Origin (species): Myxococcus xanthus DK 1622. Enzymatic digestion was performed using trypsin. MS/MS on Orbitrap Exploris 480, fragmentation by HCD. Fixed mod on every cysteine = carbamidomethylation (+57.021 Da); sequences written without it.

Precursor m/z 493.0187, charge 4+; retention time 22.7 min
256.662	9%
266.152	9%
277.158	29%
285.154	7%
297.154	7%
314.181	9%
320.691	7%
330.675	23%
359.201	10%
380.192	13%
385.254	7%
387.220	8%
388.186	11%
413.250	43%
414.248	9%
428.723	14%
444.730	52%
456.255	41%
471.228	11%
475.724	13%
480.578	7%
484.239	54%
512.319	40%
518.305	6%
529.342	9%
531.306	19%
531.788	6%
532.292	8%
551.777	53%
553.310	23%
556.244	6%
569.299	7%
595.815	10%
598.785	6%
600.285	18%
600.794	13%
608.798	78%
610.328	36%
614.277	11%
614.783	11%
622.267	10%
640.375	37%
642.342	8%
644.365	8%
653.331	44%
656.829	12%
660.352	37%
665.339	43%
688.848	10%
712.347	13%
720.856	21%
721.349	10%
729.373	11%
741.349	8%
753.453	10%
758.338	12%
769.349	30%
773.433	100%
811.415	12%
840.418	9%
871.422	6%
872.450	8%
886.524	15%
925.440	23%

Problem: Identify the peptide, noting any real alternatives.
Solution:
* KGQVVQLNDVLDEARER (prob. 99%)

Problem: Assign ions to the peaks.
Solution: 531.306 y4, 266.152 y4++, 660.352 y5, 330.675 y5++, 388.186 y6++, 444.730 y7++, 551.777 y9++, 608.798 y10++, 665.339 y11++, 729.373 y12++, 314.181 b3, 413.250 b4, 512.319 b5, 256.662 b5++, 640.375 b6, 320.691 b6++, 753.453 b7, 642.342 y5-H2O, 758.338 y6-NH3, 871.422 y7-NH3, 600.285 y10-NH3++, 656.829 y11-NH3++, 720.856 y12-NH3++, 297.154 b3-NH3, 532.292 b10-H2O++, 385.254 a4, 285.154 internal GQV

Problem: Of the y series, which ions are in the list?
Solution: y4, y5, y6, y7, y9, y10, y11 and y12.

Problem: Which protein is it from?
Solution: Arginine--tRNA ligase (argS, Q1D785), residues 374 to 390.